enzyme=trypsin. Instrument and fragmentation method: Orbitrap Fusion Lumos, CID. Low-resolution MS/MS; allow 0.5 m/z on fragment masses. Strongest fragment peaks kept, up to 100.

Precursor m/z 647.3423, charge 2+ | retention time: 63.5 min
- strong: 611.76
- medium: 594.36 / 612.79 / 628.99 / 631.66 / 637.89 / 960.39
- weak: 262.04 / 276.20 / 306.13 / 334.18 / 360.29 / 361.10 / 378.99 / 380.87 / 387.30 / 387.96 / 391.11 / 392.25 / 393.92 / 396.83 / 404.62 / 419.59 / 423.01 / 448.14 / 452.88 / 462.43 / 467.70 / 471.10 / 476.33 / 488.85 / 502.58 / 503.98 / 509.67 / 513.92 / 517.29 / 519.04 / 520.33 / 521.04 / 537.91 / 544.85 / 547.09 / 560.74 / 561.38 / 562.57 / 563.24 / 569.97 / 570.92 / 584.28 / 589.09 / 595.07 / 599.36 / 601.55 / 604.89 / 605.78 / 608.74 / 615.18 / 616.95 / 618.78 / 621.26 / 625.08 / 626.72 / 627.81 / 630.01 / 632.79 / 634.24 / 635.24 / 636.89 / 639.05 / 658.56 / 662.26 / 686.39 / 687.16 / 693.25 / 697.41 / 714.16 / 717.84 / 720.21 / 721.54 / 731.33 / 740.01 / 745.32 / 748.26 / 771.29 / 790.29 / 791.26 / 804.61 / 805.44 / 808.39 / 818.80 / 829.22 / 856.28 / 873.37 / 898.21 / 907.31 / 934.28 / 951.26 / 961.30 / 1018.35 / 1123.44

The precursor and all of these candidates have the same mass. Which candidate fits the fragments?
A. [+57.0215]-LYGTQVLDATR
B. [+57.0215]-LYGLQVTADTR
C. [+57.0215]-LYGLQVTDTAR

Pick B, [+57.0215]-LYGLQVTADTR. Matched b and y ions: 8 for A, 14 for B and 12 for C.

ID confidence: fairly high, 85%
Peak assignments:
y9 960.39
y9 isotope 961.30
y5 563.24
a2 306.13
y7 790.29
b6 731.33
y6 662.26
b2 334.18
b9 1018.35
y2 276.20
y7 isotope 791.26
y10 1123.44